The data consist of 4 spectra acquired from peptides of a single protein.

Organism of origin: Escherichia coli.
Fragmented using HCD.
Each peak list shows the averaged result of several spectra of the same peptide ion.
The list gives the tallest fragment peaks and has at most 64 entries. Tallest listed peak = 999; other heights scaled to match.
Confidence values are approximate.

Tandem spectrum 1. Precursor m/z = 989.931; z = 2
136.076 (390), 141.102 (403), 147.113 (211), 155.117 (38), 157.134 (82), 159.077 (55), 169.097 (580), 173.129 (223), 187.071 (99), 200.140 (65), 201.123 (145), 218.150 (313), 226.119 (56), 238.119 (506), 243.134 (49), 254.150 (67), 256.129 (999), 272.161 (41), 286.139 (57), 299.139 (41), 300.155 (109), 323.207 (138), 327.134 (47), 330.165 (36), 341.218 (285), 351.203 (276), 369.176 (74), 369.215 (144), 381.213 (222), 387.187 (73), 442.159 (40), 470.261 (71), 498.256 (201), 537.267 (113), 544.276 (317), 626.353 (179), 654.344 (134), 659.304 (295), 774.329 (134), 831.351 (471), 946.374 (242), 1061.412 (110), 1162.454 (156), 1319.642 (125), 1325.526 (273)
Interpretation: PASIEGVYTDN(deam)GN(deam)DYYAK (almost certain)
Assignments: 136.08 is Y immonium, 141.10 is a2, 147.11 is y1, 159.08 is int. AS, 169.10 is b2, 187.07 is int. EG, 200.14 is y2-H2O, 201.12 is y2-NH3, 218.15 is y2, 238.12 is b3-H2O, 243.13 is int. IE, 254.15 is int. ASI-H2O, 256.13 is b3, 272.16 is int. ASI, 286.14 is int. EGV, 299.14 is int. YY-CO, 300.16 is int. IEG, 327.13 is int. YY, 330.17 is int. SIE, 341.22 is a4, 351.20 is b4-H2O, 369.22 is b4, 381.21 is y3, 387.19 is int. SIEG, 442.16 is int. DYY, 470.26 is a5, 498.26 is b5, 537.27 is b6-H2O, 544.28 is y4, 626.35 is a7, 654.34 is b7, 659.30 is y5, 774.33 is y6, 831.35 is y7, 946.37 is y8, 1061.41 is y9, 1162.45 is y10, 1325.53 is y11

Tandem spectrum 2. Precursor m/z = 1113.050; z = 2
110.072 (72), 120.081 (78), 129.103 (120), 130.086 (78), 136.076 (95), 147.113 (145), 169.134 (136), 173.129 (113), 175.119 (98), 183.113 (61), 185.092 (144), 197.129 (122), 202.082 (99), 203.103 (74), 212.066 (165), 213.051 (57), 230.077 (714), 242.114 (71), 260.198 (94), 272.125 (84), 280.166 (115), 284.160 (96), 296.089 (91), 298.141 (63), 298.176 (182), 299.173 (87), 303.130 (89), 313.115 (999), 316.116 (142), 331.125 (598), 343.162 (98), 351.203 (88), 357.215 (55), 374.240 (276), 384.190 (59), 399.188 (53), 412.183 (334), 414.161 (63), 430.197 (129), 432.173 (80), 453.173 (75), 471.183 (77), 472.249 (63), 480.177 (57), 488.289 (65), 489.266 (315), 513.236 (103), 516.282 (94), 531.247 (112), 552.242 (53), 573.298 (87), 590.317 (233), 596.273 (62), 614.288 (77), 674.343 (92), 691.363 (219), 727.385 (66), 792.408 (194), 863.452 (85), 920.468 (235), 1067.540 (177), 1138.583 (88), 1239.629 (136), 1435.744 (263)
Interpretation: NDTVTTSAPVTAFGATTTN(deam)NIK (highly likely); alternatively NDTVTTSAPVTAFGATTTNN(deam)IK (less likely)
Assignments (top candidate): 120.08 is F immonium, 129.10 is y1-H2O, 130.09 is y1-NH3, 147.11 is y1, 169.13 is int. PV-CO, 185.09 is int. TT-H2O, 197.13 is int. PV, 202.08 is a2, 203.10 is int. TT, 212.07 is b2-H2O, 213.05 is b2-NH3, 230.08 is b2, 260.20 is y2, 280.17 is int. PVT-H2O, 298.18 is int. PVT, 303.13 is a3, 313.12 is b3-H2O, 331.13 is b3, 343.16 is int. N(deam)NI, 357.22 is y3-NH3, 374.24 is y3, 412.18 is b4-H2O, 430.20 is b4, 432.17 is int. TTN(deam)N, 489.27 is y4, 513.24 is b5-H2O, 516.28 is int. PVTAF, 531.25 is b5, 573.30 is int. PVTAFG, 590.32 is y5, 674.34 is y6-NH3, 691.36 is y6, 792.41 is y7, 863.45 is y8, 920.47 is y9, 1067.54 is y10, 1138.58 is y11, 1239.63 is y12, 1435.74 is y14

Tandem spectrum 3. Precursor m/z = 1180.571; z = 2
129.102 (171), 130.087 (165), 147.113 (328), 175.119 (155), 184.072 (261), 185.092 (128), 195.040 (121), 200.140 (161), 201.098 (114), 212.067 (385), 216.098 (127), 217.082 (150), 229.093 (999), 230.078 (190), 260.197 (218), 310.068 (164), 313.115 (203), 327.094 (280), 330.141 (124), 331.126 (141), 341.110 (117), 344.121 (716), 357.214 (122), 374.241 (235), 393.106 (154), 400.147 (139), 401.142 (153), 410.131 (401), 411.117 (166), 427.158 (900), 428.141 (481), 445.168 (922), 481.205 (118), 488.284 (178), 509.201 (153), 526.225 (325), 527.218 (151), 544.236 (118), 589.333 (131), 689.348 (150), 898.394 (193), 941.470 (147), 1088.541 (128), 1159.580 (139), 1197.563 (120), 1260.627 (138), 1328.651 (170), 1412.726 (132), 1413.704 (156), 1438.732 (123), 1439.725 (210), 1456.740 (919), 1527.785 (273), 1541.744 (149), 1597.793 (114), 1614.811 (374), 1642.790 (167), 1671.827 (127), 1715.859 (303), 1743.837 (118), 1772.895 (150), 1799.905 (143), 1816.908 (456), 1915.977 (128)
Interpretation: NNDTVTTSAPVTAFGATTTNNIK with a sodium ion in place of a proton (+21.982 Da) (unlocalised) (almost certain)
Assignments: 201.10 is a2, 212.07 is b2-NH3, 216.10 is int. TN, 217.08 is int. DT, 229.09 is b2, 230.08 is int. ND, 313.12 is int. NDT-H2O, 327.09 is b3-NH3, 330.14 is int. TNN, 331.13 is int. NDT, 344.12 is b3, 427.16 is b4-H2O, 428.14 is b4-NH3, 445.17 is b4, 526.23 is b5-H2O, 544.24 is b5, 941.47 is y9, 1088.54 is y10, 1159.58 is y11, 1260.63 is y12, 1438.73 is y14-H2O, 1439.73 is y14-NH3, 1456.74 is y14, 1527.79 is y15, 1597.79 is y16-NH3, 1614.81 is y16, 1715.86 is y17, 1816.91 is y18, 1915.98 is y19

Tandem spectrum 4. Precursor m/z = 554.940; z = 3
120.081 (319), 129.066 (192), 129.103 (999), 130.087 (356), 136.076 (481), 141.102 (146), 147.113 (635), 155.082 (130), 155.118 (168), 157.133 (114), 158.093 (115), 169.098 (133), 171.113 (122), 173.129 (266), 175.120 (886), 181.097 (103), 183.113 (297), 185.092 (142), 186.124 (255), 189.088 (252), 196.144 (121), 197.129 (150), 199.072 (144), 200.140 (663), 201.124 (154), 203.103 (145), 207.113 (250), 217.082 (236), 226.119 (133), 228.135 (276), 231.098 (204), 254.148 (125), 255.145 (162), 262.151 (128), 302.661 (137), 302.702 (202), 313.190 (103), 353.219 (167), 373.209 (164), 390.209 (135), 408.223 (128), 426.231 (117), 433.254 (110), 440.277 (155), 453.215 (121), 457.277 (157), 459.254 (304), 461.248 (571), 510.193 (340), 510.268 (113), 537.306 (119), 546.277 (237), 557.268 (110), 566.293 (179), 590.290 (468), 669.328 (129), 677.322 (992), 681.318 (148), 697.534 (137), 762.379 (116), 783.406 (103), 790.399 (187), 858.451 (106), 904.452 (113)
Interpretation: NLNNTTTNLSEAQSR (almost certain)
Assignments: 158.09 is y1-NH3, 175.12 is y1, 200.14 is a2, 228.14 is b2, 262.15 is y2, 390.21 is y3, 461.25 is y4, 557.27 is b5, 590.29 is y5, 677.32 is y6, 790.40 is y7, 904.45 is y8

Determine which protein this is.
Flagellin (fliC, P04949).

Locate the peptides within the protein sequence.
NNDTVTTSAPVTAFGATTTNNIK (177-199), NDTVTTSAPVTAFGATTTNNIK (178-199), PASIEGVYTDNGNDYYAK (218-235), NLNNTTTNLSEAQSR (441-455).

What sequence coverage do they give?
Coverage = 56/498 residues = 11%.